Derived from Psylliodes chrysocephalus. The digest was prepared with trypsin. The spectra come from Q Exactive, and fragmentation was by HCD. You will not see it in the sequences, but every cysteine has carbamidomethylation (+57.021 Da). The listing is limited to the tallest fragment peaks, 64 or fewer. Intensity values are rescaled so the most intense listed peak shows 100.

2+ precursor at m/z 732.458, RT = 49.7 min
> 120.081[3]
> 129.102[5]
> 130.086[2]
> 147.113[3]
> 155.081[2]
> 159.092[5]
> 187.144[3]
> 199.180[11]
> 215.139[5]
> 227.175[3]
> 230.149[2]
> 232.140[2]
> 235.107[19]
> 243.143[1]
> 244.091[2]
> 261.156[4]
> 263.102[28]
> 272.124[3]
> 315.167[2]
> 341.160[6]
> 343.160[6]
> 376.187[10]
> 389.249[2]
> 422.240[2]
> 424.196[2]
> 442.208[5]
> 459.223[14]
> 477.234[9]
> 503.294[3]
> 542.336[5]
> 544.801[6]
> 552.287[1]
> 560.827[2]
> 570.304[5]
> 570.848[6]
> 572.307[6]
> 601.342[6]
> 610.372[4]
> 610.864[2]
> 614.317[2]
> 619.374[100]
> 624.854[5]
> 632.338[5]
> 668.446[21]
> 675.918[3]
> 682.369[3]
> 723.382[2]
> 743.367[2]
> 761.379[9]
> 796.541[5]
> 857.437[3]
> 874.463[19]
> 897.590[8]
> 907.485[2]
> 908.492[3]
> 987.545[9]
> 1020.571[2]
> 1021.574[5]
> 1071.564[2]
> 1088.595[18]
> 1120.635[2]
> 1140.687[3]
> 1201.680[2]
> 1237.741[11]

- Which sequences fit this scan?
  LIPGWTKPIIIGR
Reliability: 99%

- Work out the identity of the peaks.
  int PG 155.081, immonium W 159.092, a2 199.180, b2 227.175, int TK 230.149, y2 232.140, int PGW 341.160, int PGWT 442.208, y9 2+ 542.336, int PGWTK 570.304, y10 2+ 570.848, y11-H2O 2+ 610.372, y11-NH3 2+ 610.864, y11 2+ 619.374, y6 668.446, y12 2+ 675.918, y7 796.541, y8 897.590, y10 1140.687, y11 1237.741